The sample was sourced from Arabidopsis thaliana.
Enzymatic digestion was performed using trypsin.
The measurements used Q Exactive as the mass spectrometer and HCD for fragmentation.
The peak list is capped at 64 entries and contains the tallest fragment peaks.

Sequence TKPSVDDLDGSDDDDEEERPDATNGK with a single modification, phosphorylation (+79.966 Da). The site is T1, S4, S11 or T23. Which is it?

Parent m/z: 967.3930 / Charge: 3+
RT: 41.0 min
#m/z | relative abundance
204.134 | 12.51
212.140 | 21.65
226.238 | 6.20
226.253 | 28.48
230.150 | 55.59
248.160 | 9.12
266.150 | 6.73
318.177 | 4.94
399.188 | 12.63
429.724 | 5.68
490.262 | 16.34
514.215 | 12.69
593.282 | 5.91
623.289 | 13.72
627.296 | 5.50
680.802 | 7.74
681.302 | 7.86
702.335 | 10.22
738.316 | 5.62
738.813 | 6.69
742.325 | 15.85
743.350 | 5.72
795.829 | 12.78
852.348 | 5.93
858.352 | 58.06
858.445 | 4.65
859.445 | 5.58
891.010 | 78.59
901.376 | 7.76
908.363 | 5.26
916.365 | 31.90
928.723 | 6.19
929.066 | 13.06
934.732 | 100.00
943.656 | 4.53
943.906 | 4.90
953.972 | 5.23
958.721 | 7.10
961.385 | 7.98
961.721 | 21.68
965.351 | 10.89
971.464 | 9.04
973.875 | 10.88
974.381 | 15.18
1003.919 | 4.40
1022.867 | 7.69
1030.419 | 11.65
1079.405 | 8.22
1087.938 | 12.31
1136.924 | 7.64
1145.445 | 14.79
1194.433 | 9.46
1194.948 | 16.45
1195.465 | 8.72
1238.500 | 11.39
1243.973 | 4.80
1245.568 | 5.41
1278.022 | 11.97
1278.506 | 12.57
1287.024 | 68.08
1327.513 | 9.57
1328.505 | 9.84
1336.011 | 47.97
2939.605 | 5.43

The observation of y17(2+) at 965.351, b9 at 971.464 and y21(2+) at 1194.433 is consistent with S11 and inconsistent with S4. The ions b2 at 230.150, y17(2+) at 965.351 and y24(2+) at 1336.011 fit S11 and not T1. Compatible with y5 at 490.262, y11(2+) at 623.289 and y14(2+) at 795.829: S11. Not compatible: T23. Localized to S11: TKPSVDDLDGS(ph)DDDDEEERPDATNGK.

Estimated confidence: 0.99
Marked peaks: y2 = 204.134, b2-18 = 212.140, b2 = 230.150, y3 = 318.177, internal-PSVD = 399.188, y8(2+) = 429.724, y5 = 490.262, internal-PSVDD = 514.215, y11(2+) = 623.289, internal-PSVDDL = 627.296, y12(2+) = 680.802, y12(2+) iso1 = 681.302, y7 = 702.335, y13(2+) = 738.316, y13(2+) iso1 = 738.813, b7 = 743.350, y14(2+) = 795.829, y8 = 858.445, y24(3+) = 891.010, b17-98(2+) = 908.363, y17-98(2+) = 916.365, precursor-98(3+) = 934.732, precursor-18(3+) = 961.385, precursor-17(3+) = 961.721, y17(2+) = 965.351, b9 = 971.464, y18-98(2+) = 973.875, y18-98(2+) iso1 = 974.381, y18(2+) = 1022.867, y19-98(2+) = 1030.419, y19(2+) = 1079.405, y20-98(2+) = 1087.938, y20(2+) = 1136.924, y21-98(2+) = 1145.445, y21(2+) = 1194.433, y23-98(2+) = 1238.500, y22(2+) = 1243.973, y11 = 1245.568, y24-98(2+) = 1287.024, y24(2+) = 1336.011